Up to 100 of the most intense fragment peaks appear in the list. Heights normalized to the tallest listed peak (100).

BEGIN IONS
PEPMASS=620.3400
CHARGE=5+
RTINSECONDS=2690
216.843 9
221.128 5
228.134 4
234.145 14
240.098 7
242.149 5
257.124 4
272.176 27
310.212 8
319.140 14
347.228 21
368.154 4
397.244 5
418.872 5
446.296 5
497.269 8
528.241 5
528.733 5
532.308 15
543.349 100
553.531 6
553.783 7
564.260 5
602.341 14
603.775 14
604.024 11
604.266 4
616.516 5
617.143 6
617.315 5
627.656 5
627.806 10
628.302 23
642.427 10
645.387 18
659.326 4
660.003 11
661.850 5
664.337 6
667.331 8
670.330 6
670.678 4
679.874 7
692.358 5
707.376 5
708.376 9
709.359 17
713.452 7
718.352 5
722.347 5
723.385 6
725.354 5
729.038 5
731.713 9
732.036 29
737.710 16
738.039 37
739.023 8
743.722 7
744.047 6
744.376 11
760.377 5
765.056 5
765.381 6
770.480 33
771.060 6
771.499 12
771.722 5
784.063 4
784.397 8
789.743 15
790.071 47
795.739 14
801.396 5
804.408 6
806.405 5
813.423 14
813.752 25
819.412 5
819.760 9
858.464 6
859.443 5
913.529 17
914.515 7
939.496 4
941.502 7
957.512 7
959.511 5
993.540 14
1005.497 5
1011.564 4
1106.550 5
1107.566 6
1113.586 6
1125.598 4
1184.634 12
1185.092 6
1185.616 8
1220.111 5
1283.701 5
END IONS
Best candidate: QQQQQHASHAKPSSRPVVFSVGAVPVLSK, highly likely
Modifications: none | Precursor mass error: +1.8 ppm | From protein: Selenocysteine insertion sequence-binding protein 2 (Secisbp2, Q3U1C4) | Residues: 462-490 | Precursor neutral mass: 3096.664 Da
Fragment matches: int. VGA at 228.134; y2 at 234.145; b2-NH3 at 240.098; b2 at 257.124; y5 2+ at 272.176; int. PVL at 310.212; y3 at 347.228; b3-NH3 at 368.154; int. PVLS at 397.244; y4 at 446.296; b9-H2O 2+ at 528.241; b9-NH3 2+ at 528.733; y5 at 543.349; b10-NH3 2+ at 564.260; b11-H2O 2+ at 627.806; b11-NH3 2+ at 628.302; y6 at 642.427; y7 at 713.452; b20 3+ at 743.722; y8 at 770.480; b22 3+ at 795.739; b23 3+ at 819.412; y18 2+ at 913.529; b20-NH3 2+ at 1106.550; b23-NH3 2+ at 1220.111

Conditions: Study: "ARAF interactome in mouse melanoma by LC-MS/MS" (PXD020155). The sample analysed here came from Mus musculus. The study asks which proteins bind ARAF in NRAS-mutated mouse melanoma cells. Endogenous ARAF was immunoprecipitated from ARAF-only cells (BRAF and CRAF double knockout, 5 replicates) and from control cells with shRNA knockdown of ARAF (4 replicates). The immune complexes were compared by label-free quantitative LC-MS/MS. Experimental condition: strain: NRAS-mutated mouse melanoma cells; material: cultured melanoma cells; medium: HAM F-12 with 10% fetal bovine serum; extract: anti-ARAF immunoprecipitation, on-bead tryptic digest. The peptides result from digestion with trypsin. MS2 spectra: HCD, acquired on Q Exactive HF-X.